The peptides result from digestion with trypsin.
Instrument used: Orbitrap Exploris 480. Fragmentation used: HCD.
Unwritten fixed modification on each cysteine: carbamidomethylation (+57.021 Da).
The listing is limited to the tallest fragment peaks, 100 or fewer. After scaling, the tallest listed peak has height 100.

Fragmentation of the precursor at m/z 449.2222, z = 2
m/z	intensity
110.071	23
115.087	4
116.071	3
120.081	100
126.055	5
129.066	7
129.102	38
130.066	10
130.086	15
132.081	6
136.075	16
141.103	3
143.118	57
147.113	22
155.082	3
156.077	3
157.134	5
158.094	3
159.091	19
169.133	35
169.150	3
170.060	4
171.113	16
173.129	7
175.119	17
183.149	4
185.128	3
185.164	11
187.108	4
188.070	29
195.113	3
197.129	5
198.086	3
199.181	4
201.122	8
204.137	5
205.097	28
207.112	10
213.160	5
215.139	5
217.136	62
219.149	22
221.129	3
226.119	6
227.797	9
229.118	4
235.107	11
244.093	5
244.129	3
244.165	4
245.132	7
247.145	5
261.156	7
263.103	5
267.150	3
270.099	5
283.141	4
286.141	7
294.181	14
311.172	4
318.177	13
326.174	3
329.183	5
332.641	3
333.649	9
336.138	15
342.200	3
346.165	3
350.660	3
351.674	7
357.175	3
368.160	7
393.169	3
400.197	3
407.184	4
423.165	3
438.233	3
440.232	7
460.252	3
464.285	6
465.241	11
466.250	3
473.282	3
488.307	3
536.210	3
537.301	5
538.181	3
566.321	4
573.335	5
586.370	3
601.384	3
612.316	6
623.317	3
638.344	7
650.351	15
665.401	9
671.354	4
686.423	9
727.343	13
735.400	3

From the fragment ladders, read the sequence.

The neutral mass of the precursor (m/z 449.2222, 2+) is 896.430 Da.

y ladder (C-terminus first), start = water + proton (19.018):
y1 147.113: +128.095 = K
y2 261.156: +114.043 = N
y3 318.177: +57.021 = G
y4 465.241: +147.064 = F
y5 612.316: +147.075 = F
y6 727.343: +115.027 = D
Interval from the last y ion to the full peptide (MH+): 170.09 = a gap consistent with A + V, or G + L/I

b ions: N-terminus first, starting mass one proton (1.007):
b2 171.113: +170.106 = a gap consistent with A + V, or G + L/I
b3 286.141: +115.028 = D

These singly charged ions give only part of the sequence: <170.106>DFFGNK.

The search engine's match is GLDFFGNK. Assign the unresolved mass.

170.106 = GL (calculated 170.106)
Total: 896.439 Da calculated, 896.430 Da from the precursor.

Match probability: 90%
Matched peaks:
120.081	imm(F)
129.102	y1-H2O+
130.086	y1-NH3+
143.118	a2+
147.113	y1+
171.113	b2+
244.129	y2-NH3+
261.156	y2+
286.141	b3+
318.177	y3+
465.241	y4+
612.316	y5+
727.343	y6+